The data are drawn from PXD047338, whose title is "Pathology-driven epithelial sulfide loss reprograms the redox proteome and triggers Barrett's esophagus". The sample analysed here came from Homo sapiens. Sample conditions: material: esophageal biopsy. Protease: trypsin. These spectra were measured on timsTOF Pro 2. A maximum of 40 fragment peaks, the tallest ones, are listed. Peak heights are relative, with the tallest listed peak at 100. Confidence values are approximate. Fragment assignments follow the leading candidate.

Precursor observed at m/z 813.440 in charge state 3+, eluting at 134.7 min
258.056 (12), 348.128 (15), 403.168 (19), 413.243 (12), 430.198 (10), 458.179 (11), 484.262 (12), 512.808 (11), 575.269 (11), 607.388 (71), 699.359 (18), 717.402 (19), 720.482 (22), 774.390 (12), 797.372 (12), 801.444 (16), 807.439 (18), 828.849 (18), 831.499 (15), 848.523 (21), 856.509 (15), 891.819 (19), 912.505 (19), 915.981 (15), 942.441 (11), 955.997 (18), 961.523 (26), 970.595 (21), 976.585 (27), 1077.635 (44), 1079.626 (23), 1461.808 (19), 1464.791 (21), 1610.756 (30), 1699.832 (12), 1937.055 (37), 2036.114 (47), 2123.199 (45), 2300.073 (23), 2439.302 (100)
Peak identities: 607.388 y5, 720.482 y6 +L, 848.523 y7 +Q, 976.585 y8 +Q, 1077.635 y9 +T, 1937.055 y16, 2036.114 y17 +V, 2123.199 y18 +S, 575.269 b10++, 831.499 y7-NH3, 955.997 b17-H2O++, 807.439 precursor-H2O+++
Possible sequences:
#1 DSLSVNEFKELVTQQLPHLLK - 90%
PTMs: none
Calculated mass: 2437.3217 Da
Bonds covered: 9 of 20
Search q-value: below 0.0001
Protein: Protein S100-A13 (S100A13, Q99584)
Species: Homo sapiens
Neutral mass: 2437.298 Da